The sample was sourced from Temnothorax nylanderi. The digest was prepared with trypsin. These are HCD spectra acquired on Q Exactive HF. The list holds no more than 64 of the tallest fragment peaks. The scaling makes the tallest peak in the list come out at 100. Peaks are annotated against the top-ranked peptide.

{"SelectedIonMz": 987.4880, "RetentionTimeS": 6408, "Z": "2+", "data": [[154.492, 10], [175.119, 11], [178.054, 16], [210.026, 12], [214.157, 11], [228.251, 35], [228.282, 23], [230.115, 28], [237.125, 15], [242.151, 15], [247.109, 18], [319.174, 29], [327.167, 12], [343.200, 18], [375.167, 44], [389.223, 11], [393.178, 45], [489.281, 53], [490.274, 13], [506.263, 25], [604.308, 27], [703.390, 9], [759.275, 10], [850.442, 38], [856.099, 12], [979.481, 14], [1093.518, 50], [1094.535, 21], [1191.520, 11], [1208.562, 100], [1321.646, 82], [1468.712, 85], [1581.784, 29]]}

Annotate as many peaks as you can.
| m/z | ion |
|---|---|
| 1208.562 | y11+ |
| 1468.712 | y13+ |
| 1321.646 | y12+ |
| 489.281 | y5+ |
| 1093.518 | y10+ |
| 393.178 | b3+ |
| 375.167 | b3-H2O+ |
| 850.442 | y8+ |
| 1581.784 | y14+ |
| 319.174 | y3+ |
| 230.115 | int. TQ |
| 604.308 | y6+ |
| 506.263 | b4+ |
| 247.109 | b2-H2O+ |
| 343.200 | int. TQL |
| 242.151 | int. QL |
| 237.125 | a2+ |
| 979.481 | y9+ |
| 1191.520 | y11-NH3+ |
| 389.223 | int. QLF |
| 214.157 | int. QL-CO |
| 175.119 | y1+ |

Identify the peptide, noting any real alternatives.
YTQLFIDNEFVDAVSGR [99%]

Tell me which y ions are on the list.
y1, y3, y5, y6, y8, y9, y10, y11, y12, y13 and y14.

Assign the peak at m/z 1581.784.
m/z 1581.784 is assigned as y14+, that is, the last 14 residues (LFIDNEFVDAVSGR), charge 1+.